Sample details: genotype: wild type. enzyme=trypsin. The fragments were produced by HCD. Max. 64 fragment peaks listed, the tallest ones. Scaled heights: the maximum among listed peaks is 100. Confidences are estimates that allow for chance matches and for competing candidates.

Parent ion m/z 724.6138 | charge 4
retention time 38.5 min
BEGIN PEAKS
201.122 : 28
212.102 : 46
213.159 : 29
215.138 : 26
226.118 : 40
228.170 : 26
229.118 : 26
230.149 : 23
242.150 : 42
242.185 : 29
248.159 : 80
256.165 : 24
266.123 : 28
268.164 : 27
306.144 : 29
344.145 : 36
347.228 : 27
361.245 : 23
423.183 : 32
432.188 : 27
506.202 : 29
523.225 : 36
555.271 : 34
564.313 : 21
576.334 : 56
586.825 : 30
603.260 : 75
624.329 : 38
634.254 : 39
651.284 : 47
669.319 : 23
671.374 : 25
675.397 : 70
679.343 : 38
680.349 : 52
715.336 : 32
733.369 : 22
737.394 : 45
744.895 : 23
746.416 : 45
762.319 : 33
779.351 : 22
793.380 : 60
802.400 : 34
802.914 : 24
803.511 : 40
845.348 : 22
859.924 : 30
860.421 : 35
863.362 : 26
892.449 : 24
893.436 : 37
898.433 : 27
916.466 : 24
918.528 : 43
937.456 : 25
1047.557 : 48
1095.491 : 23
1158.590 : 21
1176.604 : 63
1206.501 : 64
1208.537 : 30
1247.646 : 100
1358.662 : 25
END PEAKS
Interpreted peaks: 248.159 = y(2); 361.245 = y(3); 576.334 = y(5); 675.397 = y(6); 803.511 = y(7); 918.528 = y(8); 1047.557 = y(9); 1176.604 = y(10); 1247.646 = y(11); 624.329 = y(11)++; 744.895 = y(13)++; 802.400 = y(14)++; 859.924 = y(15)++; 916.466 = y(16)++; 242.150 = b(2); 860.421 = b(15)++; 230.149 = y(2)-H2O; 1158.590 = y(10)-H2O; 1358.662 = y(12)-NH3; 679.343 = y(12)-H2O++; 344.145 = internal-LDD
Best hit: [Carbamidomethyl]-ALQEAHQQTLDDLQAEEDKVNTLTK 0.35 or ALQEAH[Carbamidomethyl]QQTLDDLQAEEDKVNTLTK 0.10
These differ only in where the modification sits.
Neutral mass: 2894.426 Da